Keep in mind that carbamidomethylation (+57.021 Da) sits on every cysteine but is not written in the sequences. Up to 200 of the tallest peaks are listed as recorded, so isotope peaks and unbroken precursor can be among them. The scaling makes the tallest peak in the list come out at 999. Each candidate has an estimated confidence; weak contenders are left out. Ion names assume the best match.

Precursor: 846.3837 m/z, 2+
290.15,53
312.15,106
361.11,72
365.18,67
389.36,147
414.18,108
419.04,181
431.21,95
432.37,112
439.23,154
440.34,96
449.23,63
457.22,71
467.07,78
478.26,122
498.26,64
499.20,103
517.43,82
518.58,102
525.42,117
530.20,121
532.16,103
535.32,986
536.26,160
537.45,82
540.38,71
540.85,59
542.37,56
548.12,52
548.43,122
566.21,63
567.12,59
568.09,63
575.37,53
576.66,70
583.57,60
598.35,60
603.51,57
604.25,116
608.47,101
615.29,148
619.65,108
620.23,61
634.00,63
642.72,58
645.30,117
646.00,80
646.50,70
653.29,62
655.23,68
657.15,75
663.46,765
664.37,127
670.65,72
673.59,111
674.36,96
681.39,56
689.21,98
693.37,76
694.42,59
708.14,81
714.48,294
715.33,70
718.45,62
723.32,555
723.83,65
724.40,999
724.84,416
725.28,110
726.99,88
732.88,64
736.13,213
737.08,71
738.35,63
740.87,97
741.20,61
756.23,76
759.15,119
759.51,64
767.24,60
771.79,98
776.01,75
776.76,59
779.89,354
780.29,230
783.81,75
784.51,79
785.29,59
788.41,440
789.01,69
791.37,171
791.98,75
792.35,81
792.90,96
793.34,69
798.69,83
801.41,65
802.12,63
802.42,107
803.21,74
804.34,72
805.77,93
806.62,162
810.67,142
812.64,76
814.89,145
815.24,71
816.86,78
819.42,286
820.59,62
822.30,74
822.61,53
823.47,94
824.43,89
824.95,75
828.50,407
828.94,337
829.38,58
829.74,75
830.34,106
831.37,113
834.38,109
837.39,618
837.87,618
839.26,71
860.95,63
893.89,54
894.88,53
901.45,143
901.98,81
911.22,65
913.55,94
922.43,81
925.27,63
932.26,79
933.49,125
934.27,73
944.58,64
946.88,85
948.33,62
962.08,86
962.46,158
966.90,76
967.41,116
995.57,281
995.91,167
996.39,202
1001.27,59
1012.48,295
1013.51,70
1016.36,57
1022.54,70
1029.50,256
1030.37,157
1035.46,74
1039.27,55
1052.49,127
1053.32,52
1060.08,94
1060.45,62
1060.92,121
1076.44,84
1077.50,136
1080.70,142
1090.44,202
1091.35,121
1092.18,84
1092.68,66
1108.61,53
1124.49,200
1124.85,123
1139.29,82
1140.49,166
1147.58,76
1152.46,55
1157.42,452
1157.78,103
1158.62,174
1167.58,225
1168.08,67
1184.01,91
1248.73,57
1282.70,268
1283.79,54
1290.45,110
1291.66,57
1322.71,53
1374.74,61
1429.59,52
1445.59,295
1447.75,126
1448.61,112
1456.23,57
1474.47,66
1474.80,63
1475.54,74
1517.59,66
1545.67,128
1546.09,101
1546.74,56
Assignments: 478.26 is y4, 525.42 is b4, 535.32 is y5, 536.26 is y5 M+1, 645.30 is y6-H2O, 663.46 is y6, 664.37 is y6 M+1, 723.32 is y13(2+), 759.15 is b6, 819.42 is y8, 820.59 is y8 M+1, 837.39 is parent-H2O(2+), 933.49 is y9, 1012.48 is b9-NH3, 1013.51 is b9-NH3 M+1, 1029.50 is b9, 1030.37 is b9 M+1, 1080.70 is y10, 1140.49 is b10-NH3, 1157.42 is b10, 1167.58 is y11, 1282.70 is y12, 1283.79 is y12 M+1, 1445.59 is y13, 1474.80 is b13, 1545.67 is b14
Ranking:
* FVYDSM(+15.99)NGVQGPYAK (almost certain)
Modifications: oxidation on M6
Precursor error: -7.8 ppm
Share of listed intensity explained: 27%
Cleavages seen: 11 of 14
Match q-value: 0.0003
Protein's organism: Prymnesium parvum
Observed mass: 1690.753 Da
Stretches of unproven order: F1-V2, G8-V9, P12-Y13

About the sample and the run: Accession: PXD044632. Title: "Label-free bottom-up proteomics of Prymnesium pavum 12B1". Organism: Prymnesium parvum. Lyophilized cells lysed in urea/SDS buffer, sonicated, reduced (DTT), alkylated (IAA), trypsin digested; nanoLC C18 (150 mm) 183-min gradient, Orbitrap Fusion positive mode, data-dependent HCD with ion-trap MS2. Recorded for this sample: strain: 12B1; material: lyophilized cell pellet; extract: tryptic peptides (urea/SDS lysate). Proteins were digested with trypsin. Mass spectrometer: Orbitrap Fusion. Fragmentation method: CID. The fragment scans are low resolution (about ±0.5 m/z).